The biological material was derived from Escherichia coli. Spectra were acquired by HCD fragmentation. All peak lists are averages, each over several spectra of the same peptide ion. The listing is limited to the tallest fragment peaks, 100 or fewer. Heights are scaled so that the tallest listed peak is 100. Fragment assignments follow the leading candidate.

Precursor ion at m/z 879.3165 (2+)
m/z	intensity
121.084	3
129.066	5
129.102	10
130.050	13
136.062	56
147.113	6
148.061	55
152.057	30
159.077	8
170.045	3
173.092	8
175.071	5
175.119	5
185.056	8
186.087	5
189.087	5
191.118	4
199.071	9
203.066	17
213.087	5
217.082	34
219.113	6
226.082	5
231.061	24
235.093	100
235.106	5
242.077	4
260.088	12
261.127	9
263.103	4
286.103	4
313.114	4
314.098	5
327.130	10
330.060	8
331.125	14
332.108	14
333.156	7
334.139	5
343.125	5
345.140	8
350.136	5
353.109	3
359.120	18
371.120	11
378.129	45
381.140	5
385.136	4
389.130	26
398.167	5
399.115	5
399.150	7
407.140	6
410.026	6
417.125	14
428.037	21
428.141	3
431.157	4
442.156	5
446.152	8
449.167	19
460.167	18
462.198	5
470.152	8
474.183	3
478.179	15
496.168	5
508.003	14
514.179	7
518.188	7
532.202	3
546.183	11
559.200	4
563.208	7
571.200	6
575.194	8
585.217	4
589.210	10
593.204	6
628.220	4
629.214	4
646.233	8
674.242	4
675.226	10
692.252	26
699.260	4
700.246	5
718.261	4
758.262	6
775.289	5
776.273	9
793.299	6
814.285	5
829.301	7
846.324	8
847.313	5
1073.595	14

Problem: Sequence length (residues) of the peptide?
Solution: The peptide is 17 residues long.

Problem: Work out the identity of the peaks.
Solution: 148.06: y1 +E; 235.09: y2 +S; 407.14: y4 +GD; 478.18: y5 +A; 593.20: y6 +D; 231.06: b2 +DD; 378.13: b3 +F; 449.17: b4 +A; 563.21: b5 +N; 692.25: b6 +E; 793.30: b7 +T; 130.05: y1-H2O; 217.08: y2-H2O; 332.11: y3-H2O; 389.13: y4-H2O; 460.17: y5-H2O; 575.19: y6-H2O; 646.23: y7-H2O; 431.16: b4-H2O; 546.18: b5-NH3; 674.24: b6-H2O; 675.23: b6-NH3; 775.29: b7-H2O; 776.27: b7-NH3; 846.32: b8-H2O; 847.31: b8-NH3; 203.07: a2; 350.14: a3; 129.07: int. AG; 173.09: int. TA; 186.09: int. AN; 191.12: int. FA-CO; 219.11: int. FA; 235.11: int. DF-CO; 242.08: int. GDS-H2O; 260.09: int. GDS; 263.10: int. DF; 327.13: int. NET-H2O; 331.13: int. AGDS; 333.16: int. FAN; 334.14: int. DFA; 345.14: int. NET; 359.12: int. DAGD; 417.13: int. DDAD; 462.20: int. FANE

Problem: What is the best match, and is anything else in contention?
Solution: DDFANETADDADAGDSE
Certainty: 99%

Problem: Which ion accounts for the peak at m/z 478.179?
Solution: Identity of m/z 478.179: y5 - the last 5 residues (AGDSE), charge 1+.

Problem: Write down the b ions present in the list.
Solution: b2, b3, b4, b5, b6 and b7.